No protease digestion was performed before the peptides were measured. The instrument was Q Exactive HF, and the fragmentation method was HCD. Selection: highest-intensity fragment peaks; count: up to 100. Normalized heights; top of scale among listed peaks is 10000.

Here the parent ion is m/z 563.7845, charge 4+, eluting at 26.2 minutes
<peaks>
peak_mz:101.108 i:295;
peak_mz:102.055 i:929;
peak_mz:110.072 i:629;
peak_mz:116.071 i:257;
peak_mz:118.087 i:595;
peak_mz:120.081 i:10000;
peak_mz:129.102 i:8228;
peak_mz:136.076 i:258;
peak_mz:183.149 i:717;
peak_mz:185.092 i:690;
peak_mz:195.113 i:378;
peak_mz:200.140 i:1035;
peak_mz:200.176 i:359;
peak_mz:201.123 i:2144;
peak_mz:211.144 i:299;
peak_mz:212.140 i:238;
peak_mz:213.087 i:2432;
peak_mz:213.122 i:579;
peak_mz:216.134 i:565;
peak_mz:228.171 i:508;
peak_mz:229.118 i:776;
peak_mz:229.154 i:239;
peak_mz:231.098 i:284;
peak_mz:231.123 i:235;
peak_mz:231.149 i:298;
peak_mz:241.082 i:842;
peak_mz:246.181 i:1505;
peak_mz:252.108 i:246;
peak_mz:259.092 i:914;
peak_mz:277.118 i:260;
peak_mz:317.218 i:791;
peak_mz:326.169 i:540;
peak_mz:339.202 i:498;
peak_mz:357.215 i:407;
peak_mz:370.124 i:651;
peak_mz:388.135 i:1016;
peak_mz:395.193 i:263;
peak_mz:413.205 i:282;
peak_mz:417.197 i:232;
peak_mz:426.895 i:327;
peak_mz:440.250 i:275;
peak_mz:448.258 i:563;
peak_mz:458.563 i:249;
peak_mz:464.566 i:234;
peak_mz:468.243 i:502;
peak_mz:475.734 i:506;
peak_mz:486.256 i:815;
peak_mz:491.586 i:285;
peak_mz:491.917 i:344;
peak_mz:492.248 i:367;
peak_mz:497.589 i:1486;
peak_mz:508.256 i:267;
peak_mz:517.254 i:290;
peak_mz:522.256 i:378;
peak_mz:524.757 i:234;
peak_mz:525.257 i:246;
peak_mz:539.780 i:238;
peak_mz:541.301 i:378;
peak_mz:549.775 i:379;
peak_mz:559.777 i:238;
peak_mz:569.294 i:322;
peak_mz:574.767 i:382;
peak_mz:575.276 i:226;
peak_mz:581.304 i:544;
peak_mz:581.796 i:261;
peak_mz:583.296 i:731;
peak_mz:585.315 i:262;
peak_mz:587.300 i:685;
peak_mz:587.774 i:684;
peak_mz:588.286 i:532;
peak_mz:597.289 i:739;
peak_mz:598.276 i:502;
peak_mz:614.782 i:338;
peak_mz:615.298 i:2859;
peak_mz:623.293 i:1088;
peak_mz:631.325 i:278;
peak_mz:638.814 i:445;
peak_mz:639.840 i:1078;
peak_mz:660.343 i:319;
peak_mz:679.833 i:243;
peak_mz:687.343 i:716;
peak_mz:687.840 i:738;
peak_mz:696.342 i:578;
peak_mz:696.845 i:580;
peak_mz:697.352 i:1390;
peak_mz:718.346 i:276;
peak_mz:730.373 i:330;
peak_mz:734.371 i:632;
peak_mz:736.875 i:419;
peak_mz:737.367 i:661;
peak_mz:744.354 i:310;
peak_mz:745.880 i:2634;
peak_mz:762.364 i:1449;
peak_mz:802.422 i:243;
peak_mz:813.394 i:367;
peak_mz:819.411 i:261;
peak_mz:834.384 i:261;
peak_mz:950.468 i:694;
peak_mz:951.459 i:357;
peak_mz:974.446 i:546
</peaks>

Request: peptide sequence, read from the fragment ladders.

Precursor m/z 563.7845 at 4+ works out to 2251.109 Da neutral mass.

y series read C-terminus first; origin at water plus a proton (19.018):
y1 118.087: +99.069 = V
y2 246.181: +128.094 = K
y3 317.218: +71.037 = A
y4 448.258: +131.040 = M
y5 585.315: +137.057 = H
y7 813.394: +228.079 = a gap that may be M + P, or N + N (this step gives no order)
y8 950.468: +137.074 = H
Last y -> MH+ (whole peptide): 1301.65 = a gap that this step does not resolve

Starting from a proton (1.007), the b series reads from the N-terminus:
b2 228.171: +227.164 = a gap that may be K + V (this step gives no order)
b3 357.215: +129.044 = E
b4 486.256: +129.041 = E
b5 615.298: +129.042 = E
b6 762.364: +147.066 = F
b8 974.446: +212.082 = a gap that may be D + P (this step gives no order)

Across the two ladders, b 974.446 to the complement of y 950.468: 328.21 = a gap that this step does not resolve

Result: (227.164 Da)EEEF(212.082 Da)(328.21 Da)H(228.079 Da)HMAKV, incomplete where a mass is shown.

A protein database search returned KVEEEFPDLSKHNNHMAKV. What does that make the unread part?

227.164 Da is KV, whose residues add up to 227.163.
212.082 Da is PD, whose residues add up to 212.080.
328.21 Da is LSK, whose residues add up to 328.211.
228.079 Da is NN, whose residues add up to 228.086.
Peptide mass: 2251.106 Da (calculated).

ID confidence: secure, 99%
Explained peaks: 101.108 [a1]; 102.055 [E immonium]; 110.072 [H immonium]; 118.087 [y1]; 120.081 [F immonium]; 185.092 [internal-PD-CO]; 200.140 [internal-AK]; 200.176 [a2]; 201.123 [internal-LS]; 211.144 [b2-NH3]; 213.087 [internal-PD]; 216.134 [internal-SK]; 228.171 [b2]; 229.118 [internal-VE]; 229.154 [y2-NH3]; 231.098 [internal-EE-CO]; 241.082 [internal-EE-H2O]; 246.181 [y2]; 252.108 [internal-HN]; 259.092 [internal-EE]; 277.118 [internal-EF]; 317.218 [y3]; 326.169 [internal-PDL]; 339.202 [b3-H2O]; 357.215 [b3]; 370.124 [internal-EEE-H2O]; 388.135 [internal-EEE]; 413.205 [internal-PDLS]; 426.895 [y11^3+]; 448.258 [y4]; 468.243 [b4-H2O]; 475.734 [y8^2+]; 486.256 [b4]; 497.589 [y13^3+]; 539.780 [y9^2+]; 541.301 [internal-PDLSK]; 583.296 [y10^2+]; 585.315 [y5]; 587.300 [a5]; 597.289 [b5-H2O]; 598.276 [b5-NH3]; 615.298 [b5]; 631.325 [y11-NH3^2+]; 639.840 [y11^2+]; 697.352 [y12^2+]; 734.371 [a6]; 736.875 [y13-H2O^2+]; 737.367 [y13-NH3^2+]; 744.354 [b6-H2O]; 745.880 [y13^2+]; 762.364 [b6]; 813.394 [y7]; 819.411 [y14^2+]; 950.468 [y8]; 974.446 [b8]